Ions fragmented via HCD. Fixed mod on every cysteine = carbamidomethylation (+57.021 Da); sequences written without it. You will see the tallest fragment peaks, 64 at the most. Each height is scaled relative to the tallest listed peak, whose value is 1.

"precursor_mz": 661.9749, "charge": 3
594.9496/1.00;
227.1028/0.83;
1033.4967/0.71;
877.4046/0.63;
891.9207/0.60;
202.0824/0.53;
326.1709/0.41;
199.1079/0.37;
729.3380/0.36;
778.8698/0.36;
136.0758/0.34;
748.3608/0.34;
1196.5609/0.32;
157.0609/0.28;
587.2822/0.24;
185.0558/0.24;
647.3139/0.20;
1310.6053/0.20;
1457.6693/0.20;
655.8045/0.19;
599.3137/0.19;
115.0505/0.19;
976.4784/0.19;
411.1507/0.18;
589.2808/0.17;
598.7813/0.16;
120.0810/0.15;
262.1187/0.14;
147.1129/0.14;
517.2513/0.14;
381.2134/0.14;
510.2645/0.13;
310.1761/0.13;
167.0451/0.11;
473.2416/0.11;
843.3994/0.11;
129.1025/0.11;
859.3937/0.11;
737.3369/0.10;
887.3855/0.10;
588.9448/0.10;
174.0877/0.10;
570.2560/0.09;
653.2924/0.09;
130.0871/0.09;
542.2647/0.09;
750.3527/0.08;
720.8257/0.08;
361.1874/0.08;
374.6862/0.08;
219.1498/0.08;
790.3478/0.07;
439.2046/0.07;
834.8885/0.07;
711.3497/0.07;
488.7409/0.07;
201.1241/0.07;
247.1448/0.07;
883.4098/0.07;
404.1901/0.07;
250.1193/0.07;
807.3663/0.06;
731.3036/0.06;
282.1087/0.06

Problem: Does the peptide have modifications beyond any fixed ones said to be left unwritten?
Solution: The answer is no.

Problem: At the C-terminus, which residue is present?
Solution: Lysine, written K.

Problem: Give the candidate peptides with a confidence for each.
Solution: SNPEVFNYGVETHEAYK
Assignment confidence: 99%

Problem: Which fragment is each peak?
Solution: F immonium (120.0810); y1-H2O+ (129.1025); y1-NH3+ (130.0871); Y immonium (136.0758); y1+ (147.1129); a2+ (174.0877); b2-NH3+ (185.0558); internal-PE-CO (199.1079); b2+ (202.0824); internal-VF-CO (219.1498); internal-PE (227.1028); internal-VF (247.1448); internal-FN (262.1187); b3-NH3+ (282.1087); y2+ (310.1761); internal-PEV (326.1709); internal-VFN (361.1874); y6++ (374.6862); y3+ (381.2134); b4-NH3+ (411.1507); y7++ (439.2046); internal-PEVF (473.2416); y8++ (488.7409); y9++ (517.2513); internal-PEVFN (587.2822); y15+++ (594.9496); y10++ (598.7813); y5+ (647.3139); y11++ (655.8045); y12-NH3++ (720.8257); y12++ (729.3380); y6+ (748.3608); y13++ (778.8698); y14-NH3++ (834.8885); y14++ (843.3994); y7-H2O+ (859.3937); y7+ (877.4046); y15-NH3++ (883.4098); y15++ (891.9207); y8+ (976.4784); y9+ (1033.4967); y10+ (1196.5609); y11+ (1310.6053); y12+ (1457.6693)